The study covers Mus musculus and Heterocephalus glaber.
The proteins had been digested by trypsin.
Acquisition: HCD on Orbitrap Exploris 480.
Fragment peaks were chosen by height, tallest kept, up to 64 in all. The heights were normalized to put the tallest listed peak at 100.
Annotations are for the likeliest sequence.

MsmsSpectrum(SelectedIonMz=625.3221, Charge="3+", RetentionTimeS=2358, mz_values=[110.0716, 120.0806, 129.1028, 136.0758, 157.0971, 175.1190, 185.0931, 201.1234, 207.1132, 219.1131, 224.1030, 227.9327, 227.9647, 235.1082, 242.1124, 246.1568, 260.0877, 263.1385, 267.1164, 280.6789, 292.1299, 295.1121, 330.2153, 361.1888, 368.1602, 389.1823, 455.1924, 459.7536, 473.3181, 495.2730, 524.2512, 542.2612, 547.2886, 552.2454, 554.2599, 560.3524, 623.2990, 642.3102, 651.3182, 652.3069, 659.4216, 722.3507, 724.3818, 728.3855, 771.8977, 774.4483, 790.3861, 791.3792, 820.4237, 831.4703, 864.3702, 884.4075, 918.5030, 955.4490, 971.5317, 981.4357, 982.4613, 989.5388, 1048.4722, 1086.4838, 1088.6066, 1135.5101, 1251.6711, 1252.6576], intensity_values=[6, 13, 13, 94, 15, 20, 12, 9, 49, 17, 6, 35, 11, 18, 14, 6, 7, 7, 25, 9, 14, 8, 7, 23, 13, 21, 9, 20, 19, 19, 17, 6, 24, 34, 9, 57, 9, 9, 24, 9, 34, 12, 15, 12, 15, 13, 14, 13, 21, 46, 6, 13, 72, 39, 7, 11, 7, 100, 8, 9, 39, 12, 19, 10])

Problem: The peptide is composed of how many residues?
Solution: Length: 18 residues.

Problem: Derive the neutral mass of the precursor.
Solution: Mass (neutral) 1872.944 Da, computed as (m/z − 1.00728) × 3.

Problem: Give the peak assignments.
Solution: y1 +R (175.1190); y4 +GKL (473.3181); y5 +S (560.3524); y5++ (280.6789); y6 +V (659.4216); y6++ (330.2153); y7 +D (774.4483); y8 +G (831.4703); y9 +S (918.5030); y9++ (459.7536); y10 +A (989.5388); y10++ (495.2730); y11 +V (1088.6066); y12 +Y (1251.6711); y14++ +GF (728.3855); y15++ +S (771.8977); y16++ +P (820.4237); y16+++ (547.2886); b2 +YA (235.1082); y10-H2O (971.5317); a2 (207.1132); internal PS-CO (157.0971); internal PS (185.0931); internal PSG-H2O (224.1030); internal PSG (242.1124); internal SGD (260.0877); internal YV (263.1385); internal SGF (292.1299); internal GFY (368.1602); internal PSGF (389.1823); internal SGFY (455.1924); internal PSGFY (552.2454); internal PSGFYV (651.3182); immonium F (120.0806); immonium Y (136.0758)

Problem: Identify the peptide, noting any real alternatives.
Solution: YAPSGFYVASGDVSGKLR (0.99)
Likely also present: YMAC[Carbamidomethyl]C[Carbamidomethyl]LLYR (2+, m/z 625.28): b2 (295.1121); y5 (724.3818); y6 (884.4075); y7 (955.4490); y8 (1086.4838)